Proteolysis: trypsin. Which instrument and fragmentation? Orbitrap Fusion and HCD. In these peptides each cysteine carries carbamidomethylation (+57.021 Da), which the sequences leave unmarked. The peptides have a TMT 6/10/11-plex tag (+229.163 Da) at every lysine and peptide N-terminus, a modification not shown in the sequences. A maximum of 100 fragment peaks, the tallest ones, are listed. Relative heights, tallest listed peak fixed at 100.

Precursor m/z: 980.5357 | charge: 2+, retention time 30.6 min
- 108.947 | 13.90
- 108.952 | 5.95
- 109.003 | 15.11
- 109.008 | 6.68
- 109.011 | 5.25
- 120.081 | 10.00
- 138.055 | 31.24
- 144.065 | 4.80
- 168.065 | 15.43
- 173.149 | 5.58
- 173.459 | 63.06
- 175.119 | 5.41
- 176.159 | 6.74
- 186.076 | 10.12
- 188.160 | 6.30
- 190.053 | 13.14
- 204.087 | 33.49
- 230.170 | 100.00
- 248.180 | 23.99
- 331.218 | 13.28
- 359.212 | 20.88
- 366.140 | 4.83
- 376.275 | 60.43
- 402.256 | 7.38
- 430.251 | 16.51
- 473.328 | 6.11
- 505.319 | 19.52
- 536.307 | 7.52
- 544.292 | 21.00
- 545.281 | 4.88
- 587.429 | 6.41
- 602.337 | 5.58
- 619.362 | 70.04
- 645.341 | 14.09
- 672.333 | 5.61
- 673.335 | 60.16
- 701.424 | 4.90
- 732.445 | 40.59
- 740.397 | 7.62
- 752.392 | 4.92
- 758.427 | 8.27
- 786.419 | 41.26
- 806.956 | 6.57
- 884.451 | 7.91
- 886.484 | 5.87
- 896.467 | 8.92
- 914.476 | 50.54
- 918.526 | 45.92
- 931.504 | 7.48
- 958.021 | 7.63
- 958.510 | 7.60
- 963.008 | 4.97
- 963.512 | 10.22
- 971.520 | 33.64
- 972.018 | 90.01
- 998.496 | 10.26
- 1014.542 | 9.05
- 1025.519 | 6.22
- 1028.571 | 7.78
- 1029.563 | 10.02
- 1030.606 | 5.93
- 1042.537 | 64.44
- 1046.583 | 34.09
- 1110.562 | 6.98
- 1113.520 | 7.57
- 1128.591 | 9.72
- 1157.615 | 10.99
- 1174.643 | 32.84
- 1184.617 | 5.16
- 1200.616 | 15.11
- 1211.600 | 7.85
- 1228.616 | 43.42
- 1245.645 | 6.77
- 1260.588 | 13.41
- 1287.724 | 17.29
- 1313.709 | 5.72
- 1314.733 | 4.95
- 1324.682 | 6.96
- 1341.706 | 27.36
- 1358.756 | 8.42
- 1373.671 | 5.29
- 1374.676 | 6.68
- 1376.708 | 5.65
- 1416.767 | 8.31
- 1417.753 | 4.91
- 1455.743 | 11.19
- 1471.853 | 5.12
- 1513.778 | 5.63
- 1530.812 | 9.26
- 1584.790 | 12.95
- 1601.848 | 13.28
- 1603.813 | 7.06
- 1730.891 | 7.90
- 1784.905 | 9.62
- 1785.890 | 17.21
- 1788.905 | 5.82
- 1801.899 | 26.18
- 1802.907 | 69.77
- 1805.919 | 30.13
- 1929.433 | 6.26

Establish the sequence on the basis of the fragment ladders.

Given a precursor m/z of 980.5357 and a charge of 2+, the neutral mass equals 1959.057 Da.

We read the y series from the C-terminus, starting from water plus a proton (19.018):
y1 376.275: +357.257 = K(+229.16)
y2 505.319: +129.044 = E
y3 619.362: +114.043 = N
y4 732.445: +113.083 = L/I
y5 918.526: +186.081 = W
y6 1046.583: +128.057 = Q
y7 1174.643: +128.060 = Q
y8 1287.724: +113.081 = L/I
y9 1416.767: +129.043 = E
y10 1530.812: +114.045 = N
y11 1601.848: +71.036 = A
End of the y ladder to MH+: 358.22 = E with the terminal +229.16

b series, N-terminal end first, starting from the mass of a proton (1.007):
b1 359.212: +358.205 = E with the terminal +229.16
b2 430.251: +71.039 = A
b3 544.292: +114.041 = N
b4 673.335: +129.043 = E
b5 786.419: +113.084 = L/I
b6 914.476: +128.057 = Q
b7 1042.537: +128.061 = Q
b8 1228.616: +186.079 = W
b9 1341.706: +113.090 = L/I
b10 1455.743: +114.037 = N
b11 1584.790: +129.047 = E
What is left from the last b ion to MH+ less water: 357.26 = K(+229.16)

The matched peptide reads EANELQQWINEK and has a calculated mass of 1959.047 Da. Caveat: nothing in these steps tells L from I.

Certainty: 0.99
What each peak is:
230.170,cleaved tag
331.218,a1
359.212,b1
376.275,y1
402.256,a2
430.251,b2
505.319,y2
544.292,b3
602.337,y3-NH3
619.362,y3
645.341,a4
673.335,b4
732.445,y4
758.427,a5
786.419,b5
886.484,a6
896.467,b6-H2O
914.476,b6
918.526,y5
971.520,prec-H2O++
972.018,prec-NH3++
1014.542,a7
1025.519,b7-NH3
1028.571,y6-H2O
1029.563,y6-NH3
1042.537,b7
1046.583,y6
1157.615,y7-NH3
1174.643,y7
1200.616,a8
1211.600,b8-NH3
1228.616,b8
1287.724,y8
1313.709,a9
1324.682,b9-NH3
1341.706,b9
1416.767,y9
1455.743,b10
1513.778,y10-NH3
1530.812,y10
1584.790,b11
1601.848,y11